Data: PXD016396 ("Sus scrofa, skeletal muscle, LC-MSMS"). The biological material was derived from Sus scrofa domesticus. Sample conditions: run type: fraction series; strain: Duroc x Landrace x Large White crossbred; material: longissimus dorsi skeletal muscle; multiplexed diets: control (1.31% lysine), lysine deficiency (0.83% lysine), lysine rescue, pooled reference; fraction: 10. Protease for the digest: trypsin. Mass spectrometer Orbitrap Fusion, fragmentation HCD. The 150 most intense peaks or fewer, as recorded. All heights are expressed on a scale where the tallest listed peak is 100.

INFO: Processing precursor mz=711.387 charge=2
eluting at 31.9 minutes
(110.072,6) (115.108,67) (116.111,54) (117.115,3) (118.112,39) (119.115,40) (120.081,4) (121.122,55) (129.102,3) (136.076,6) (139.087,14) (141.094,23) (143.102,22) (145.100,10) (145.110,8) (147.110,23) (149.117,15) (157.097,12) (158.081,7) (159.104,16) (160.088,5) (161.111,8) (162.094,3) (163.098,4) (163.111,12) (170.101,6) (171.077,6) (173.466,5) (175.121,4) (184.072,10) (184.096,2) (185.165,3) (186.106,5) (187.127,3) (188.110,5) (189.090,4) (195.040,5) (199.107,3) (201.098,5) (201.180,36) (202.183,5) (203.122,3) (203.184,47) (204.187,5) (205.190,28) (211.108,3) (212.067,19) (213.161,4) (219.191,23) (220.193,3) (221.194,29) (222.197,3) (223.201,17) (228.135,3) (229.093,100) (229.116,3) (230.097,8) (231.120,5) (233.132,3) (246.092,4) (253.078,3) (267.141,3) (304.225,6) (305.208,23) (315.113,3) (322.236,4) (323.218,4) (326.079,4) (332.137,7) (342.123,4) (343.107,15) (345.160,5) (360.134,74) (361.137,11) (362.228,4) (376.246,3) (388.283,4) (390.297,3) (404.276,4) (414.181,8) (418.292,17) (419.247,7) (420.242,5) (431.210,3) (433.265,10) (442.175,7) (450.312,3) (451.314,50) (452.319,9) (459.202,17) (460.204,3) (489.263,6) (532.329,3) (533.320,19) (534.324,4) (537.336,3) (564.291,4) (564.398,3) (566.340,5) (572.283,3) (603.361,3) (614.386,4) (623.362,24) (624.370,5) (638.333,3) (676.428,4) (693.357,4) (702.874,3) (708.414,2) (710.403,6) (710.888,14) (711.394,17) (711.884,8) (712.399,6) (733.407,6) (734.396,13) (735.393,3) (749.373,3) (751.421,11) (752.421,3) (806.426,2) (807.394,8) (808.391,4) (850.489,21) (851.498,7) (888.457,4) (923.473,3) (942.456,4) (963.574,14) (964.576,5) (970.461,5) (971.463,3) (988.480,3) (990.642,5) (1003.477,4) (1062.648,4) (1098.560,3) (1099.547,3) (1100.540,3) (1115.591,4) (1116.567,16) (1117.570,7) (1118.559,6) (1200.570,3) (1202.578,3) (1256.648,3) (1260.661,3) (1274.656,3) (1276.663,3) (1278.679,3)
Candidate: NNMVIVQGDK[+304.2054] 0.99
Formula: C53[13C]7H104N17[15N]O19S
Matched intensity: 46%
Cleavages seen: 8 of 9
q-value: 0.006
Observed mass: 1420.759 Da
Fragment assignments: 115.108 = reporter ion, 116.111 = reporter ion, 117.115 = reporter ion, 118.112 = reporter ion, 119.115 = reporter ion, 121.122 = reporter ion, 201.098 = a2, 212.067 = b2-NH3, 229.093 = b2, 230.097 = b2 iso1, 332.137 = a3, 342.123 = b3-H2O, 343.107 = b3-NH3, 345.160 = internal NMV, 360.134 = b3, 361.137 = b3 iso1, 442.175 = b4-NH3, 451.314 = y1, 452.319 = y1 iso1, 459.202 = b4, 460.204 = b4 iso1, 566.340 = y2, 572.283 = b5, 623.362 = y3, 624.370 = y3 iso1, 702.874 = precursor-NH3 2+, 733.407 = y4-H2O, 734.396 = y4-NH3, 735.393 = y4-NH3 iso1, 751.421 = y4, 752.421 = y4 iso1, 850.489 = y5, 851.498 = y5 iso1, 963.574 = y6, 964.576 = y6 iso1, 1062.648 = y7